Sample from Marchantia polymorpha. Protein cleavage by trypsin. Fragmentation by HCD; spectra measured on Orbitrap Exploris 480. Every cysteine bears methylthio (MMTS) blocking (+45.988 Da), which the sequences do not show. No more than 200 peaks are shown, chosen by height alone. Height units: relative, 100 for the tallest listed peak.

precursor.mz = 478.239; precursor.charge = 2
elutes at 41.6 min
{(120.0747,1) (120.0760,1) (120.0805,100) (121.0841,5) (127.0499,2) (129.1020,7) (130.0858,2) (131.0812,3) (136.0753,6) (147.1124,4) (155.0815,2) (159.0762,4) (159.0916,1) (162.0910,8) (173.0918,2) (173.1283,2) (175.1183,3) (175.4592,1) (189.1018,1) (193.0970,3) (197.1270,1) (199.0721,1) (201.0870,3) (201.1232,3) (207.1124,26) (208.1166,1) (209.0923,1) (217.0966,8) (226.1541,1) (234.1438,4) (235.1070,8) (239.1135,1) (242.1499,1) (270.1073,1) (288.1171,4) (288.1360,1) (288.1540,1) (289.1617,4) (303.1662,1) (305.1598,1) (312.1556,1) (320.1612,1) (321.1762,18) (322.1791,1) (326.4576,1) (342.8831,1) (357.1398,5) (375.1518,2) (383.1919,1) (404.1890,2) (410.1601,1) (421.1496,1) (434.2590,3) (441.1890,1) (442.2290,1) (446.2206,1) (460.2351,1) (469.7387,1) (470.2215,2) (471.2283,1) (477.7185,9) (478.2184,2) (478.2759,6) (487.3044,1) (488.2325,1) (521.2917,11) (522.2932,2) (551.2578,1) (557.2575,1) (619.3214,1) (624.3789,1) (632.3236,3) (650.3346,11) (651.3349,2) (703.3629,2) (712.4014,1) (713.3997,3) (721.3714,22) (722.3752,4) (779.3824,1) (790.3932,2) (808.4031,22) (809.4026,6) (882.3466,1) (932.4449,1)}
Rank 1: FSAESISSK
Probability correct: 99%
Mods: none
Calculated monoisotopic mass: 954.4658 Da
Matched intensity: 76%
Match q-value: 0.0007
Interpreted peaks: [(120.0805, "F immonium"), (121.0841, "F immonium M+1"), (129.1020, "y1-H2O"), (130.0858, "y1-NH3"), (131.0812, "SA-CO internal"), (147.1124, "y1"), (159.0762, "SA internal"), (173.0918, "AE-CO internal"), (173.1283, "SI-CO internal"), (201.0870, "AE internal"), (201.1232, "SI internal"), (207.1124, "a2"), (208.1166, "a2 M+1"), (217.0966, "b2-H2O"), (234.1438, "y2"), (235.1070, "b2"), (270.1073, "SAE-H2O internal"), (288.1171, "SAE internal"), (288.1360, "b3-H2O"), (288.1540, "SIS internal"), (303.1662, "y3-H2O"), (321.1762, "y3"), (322.1791, "y3 M+1"), (375.1518, "SAES internal"), (434.2590, "y4"), (521.2917, "y5"), (522.2932, "y5 M+1"), (632.3236, "y6-H2O"), (650.3346, "y6"), (651.3349, "y6 M+1"), (703.3629, "y7-H2O"), (721.3714, "y7"), (722.3752, "y7 M+1"), (790.3932, "y8-H2O"), (808.4031, "y8"), (809.4026, "y8 M+1")]